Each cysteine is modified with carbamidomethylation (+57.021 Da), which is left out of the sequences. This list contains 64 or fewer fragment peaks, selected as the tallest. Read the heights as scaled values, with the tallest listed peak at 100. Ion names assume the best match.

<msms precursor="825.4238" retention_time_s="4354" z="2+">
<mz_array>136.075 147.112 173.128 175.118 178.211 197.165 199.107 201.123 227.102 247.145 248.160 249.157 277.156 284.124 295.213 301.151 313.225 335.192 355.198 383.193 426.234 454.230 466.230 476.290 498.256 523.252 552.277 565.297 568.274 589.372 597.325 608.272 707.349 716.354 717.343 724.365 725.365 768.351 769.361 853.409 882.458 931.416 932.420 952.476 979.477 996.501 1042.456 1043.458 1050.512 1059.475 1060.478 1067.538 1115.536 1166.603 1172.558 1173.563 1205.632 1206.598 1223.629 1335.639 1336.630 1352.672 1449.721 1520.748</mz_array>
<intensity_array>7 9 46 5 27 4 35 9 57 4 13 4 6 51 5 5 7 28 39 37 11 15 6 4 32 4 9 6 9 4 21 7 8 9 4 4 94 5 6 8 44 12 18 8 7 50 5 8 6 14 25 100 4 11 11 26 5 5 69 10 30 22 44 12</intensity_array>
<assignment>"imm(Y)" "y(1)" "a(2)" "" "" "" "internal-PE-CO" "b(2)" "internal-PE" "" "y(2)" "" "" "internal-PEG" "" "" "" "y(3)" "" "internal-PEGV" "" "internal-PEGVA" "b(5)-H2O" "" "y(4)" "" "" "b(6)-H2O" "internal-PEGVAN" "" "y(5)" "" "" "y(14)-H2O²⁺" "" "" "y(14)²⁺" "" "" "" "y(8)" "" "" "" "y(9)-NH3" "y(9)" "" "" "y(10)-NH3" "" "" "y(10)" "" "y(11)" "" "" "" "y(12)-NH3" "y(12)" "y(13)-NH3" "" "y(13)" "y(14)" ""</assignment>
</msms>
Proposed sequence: SLPEGVANGVEVYSTK (99%)
Mods: none
Molecular formula: C72H116N18O26
Monoisotopic mass: 1648.8308 Da
Share of listed intensity explained: 70%
Bonds covered: 12 of 15
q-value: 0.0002
Protein match: Inter-alpha-trypsin inhibitor heavy chain H3 (ITIH3, F7GAT4)
Location: 34-49
Taxon: Macaca mulatta
Order not shown by the fragments: S1-L2, G9-E11
Looks chimeric with: KALYLQYTDETFR (2+), giving y(1) 175.12, b(3) 313.23, b(4) 476.29, y(4) 552.28, b(5) 589.37, y(6) 768.35, y(7) 931.42, y(8) 1059.48, y(9) 1172.56

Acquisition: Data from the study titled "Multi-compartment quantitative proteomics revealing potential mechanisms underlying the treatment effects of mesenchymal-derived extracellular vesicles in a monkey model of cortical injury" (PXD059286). Biological source: Macaca mulatta. The protein sample was treated with trypsin for digestion. Peptides were fragmented with HCD and the spectra were recorded on Orbitrap Fusion Lumos.